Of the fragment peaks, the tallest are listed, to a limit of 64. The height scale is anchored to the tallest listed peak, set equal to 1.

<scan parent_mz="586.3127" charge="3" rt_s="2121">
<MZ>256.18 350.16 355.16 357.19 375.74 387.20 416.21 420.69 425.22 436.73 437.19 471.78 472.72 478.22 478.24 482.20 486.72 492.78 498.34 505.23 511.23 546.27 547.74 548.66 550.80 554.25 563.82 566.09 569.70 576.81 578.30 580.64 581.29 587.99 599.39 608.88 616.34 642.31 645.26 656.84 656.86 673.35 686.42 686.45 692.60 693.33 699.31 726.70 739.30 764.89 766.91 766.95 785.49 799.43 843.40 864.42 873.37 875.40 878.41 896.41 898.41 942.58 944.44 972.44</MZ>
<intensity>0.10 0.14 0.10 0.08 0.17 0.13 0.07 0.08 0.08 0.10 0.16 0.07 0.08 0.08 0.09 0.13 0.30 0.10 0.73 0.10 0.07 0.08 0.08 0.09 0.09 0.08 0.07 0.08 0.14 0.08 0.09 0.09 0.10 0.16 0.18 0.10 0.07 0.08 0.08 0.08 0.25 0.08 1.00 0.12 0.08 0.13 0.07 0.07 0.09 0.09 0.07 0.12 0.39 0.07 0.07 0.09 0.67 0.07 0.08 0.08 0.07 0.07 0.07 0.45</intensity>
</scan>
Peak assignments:
m/z 498.34: y4+
m/z 599.39: y5+ +T
m/z 686.42: y6+ +S
m/z 785.49: y7+ +V
m/z 873.37: b8+
m/z 437.19: b8++
m/z 972.44: b9+ +V
m/z 486.72: b9++
m/z 944.44: a9+
m/z 580.64: parent-NH3+++
Putative peptide: NDREETAGVVSTPLIR [strong, 90%]
Modifications: none
Chemical formula: C73H125N23O27
Calculated mass: 1755.9115 Da
Mass error: +2.7 ppm
Backbone bonds with an ion: 5 of 15
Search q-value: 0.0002
Observed mass: 1755.916 Da
Order not shown by the fragments: N1-G8, P13-R16

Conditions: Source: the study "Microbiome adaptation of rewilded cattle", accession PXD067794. The sample was taken from Bos taurus. Protease: trypsin. Instrument for these spectra: timsTOF Pro.